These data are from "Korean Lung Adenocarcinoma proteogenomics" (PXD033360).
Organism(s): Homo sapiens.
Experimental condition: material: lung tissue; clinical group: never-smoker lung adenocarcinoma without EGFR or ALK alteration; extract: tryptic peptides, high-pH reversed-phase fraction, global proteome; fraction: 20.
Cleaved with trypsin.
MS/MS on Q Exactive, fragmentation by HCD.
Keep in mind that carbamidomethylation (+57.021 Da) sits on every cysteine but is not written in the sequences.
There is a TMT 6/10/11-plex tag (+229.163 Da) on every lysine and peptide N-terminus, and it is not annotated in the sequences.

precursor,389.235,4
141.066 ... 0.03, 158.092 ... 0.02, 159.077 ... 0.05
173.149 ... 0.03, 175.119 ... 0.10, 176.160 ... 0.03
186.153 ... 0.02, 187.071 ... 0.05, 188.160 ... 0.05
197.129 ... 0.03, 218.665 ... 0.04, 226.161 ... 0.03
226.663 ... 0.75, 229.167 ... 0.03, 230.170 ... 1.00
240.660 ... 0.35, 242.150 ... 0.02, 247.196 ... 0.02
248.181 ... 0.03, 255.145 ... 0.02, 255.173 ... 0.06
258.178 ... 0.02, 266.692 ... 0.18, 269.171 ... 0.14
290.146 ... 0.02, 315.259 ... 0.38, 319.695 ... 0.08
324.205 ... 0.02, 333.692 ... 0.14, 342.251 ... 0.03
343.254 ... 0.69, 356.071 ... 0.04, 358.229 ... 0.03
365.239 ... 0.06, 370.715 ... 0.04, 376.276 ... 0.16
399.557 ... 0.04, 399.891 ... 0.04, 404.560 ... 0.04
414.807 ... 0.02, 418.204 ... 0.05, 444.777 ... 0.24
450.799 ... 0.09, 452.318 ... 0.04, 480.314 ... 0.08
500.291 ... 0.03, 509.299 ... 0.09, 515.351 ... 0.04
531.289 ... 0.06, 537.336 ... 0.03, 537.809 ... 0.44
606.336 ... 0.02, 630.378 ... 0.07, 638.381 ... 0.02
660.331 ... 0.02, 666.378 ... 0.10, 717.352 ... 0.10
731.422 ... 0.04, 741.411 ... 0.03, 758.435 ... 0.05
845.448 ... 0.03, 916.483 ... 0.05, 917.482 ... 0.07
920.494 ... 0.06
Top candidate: LHGELQDRK (99%)
Molecular formula: C62[13C]8H118N18[15N]2O19; Monoisotopic mass: 1552.9091 Da; Matched intensity: 66%; Cleavages seen: 7 of 8; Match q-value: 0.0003; From protein: Nucleolar RNA helicase 2 (DDX21, Q9NR30); Precursor neutral mass: 1552.911 Da
Assignments: 159.077 (int. GE-CO); 187.071 (int. GE); 230.170 (cleaved tag); 240.660 (b2(2+)); 242.150 (int. LQ); 258.178 (y2-NH3(2+)); 266.692 (y2(2+)); 269.171 (b3(2+)); 315.259 (a1); 324.205 (y3(2+)); 333.692 (b4(2+)); 343.254 (b1); 376.276 (y1); 404.560 (y8(3+)); 444.777 (y5(2+)); 452.318 (a2); 480.314 (b2); 500.291 (y6-H2O(2+)); 509.299 (y6(2+)); 515.351 (y2-NH3); 537.336 (b3); 537.809 (y7(2+)); 606.336 (y8(2+)); 630.378 (y3-NH3); 638.381 (a4); 666.378 (b4); 758.435 (y4-NH3)